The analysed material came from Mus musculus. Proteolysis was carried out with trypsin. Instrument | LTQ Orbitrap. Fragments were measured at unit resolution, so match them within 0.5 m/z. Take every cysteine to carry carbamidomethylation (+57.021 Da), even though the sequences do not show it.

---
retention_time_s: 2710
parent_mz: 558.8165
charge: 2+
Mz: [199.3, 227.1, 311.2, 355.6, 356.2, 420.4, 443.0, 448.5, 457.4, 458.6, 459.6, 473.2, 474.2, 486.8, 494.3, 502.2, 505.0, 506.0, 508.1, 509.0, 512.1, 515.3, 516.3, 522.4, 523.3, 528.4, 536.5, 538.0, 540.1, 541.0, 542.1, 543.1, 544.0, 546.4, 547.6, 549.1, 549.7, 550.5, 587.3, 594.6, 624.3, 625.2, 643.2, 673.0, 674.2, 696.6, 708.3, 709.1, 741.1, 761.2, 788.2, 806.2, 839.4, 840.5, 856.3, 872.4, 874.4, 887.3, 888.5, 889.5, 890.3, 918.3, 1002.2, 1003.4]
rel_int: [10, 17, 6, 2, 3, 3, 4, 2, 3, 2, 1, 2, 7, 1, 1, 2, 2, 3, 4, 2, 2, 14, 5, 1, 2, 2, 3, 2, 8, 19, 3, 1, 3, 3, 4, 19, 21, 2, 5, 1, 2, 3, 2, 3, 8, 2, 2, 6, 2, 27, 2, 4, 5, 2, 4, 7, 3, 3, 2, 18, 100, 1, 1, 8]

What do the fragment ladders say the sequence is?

A precursor at m/z 558.8165 with charge 2+ means a neutral mass of 1115.618 Da.

y series, read from the C-terminus, beginning at water plus a proton (19.018):
y 311.2: +292.2 = tentatively E + Y, order unknown
y 474.2: +163.0 = Y
y 587.3: +113.1 = L/I
y 674.2: +86.9 = S
y 761.2: +87.0 = S
y 890.3: +129.1 = E
y 1003.4: +113.1 = L/I
Step from the final y ion to the whole peptide (MH+): 113.2 = L/I

b series, read from the N-terminus, starting from a proton (1.007):
b2 227.1: +226.1 = tentatively E + P, or L/I + L/I, order unknown
b3 356.2: +129.1 = E
b4 443.0: +86.8 = S
b6 643.2: +200.2 = tentatively A + E, or L/I + S, or T + V, order unknown
b7 806.2: +163.0 = Y
From the last b ion to the whole peptide (MH+, less water): 292.4 = tentatively E + Y, order unknown

Together the steps give LLESSLY<gap 292.2>, with each open stretch written as its mass. Mass does not tell L from I, so L stands for either.

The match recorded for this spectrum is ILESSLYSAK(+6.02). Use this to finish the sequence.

292.2 = SAK(+6.02) (calculated 292.184)
The peptide's calculated mass is 1115.617 Da.

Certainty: high
Fragment assignments: 199.3 = a2, 227.1 = b2, 311.2 = y3, 356.2 = b3, 443.0 = b4, 474.2 = y4, 549.7 = p-H2O(2+), 587.3 = y5, 625.2 = b6-H2O, 643.2 = b6, 674.2 = y6, 761.2 = y7, 788.2 = b7-H2O, 806.2 = b7, 872.4 = y8-H2O, 890.3 = y8, 1003.4 = y9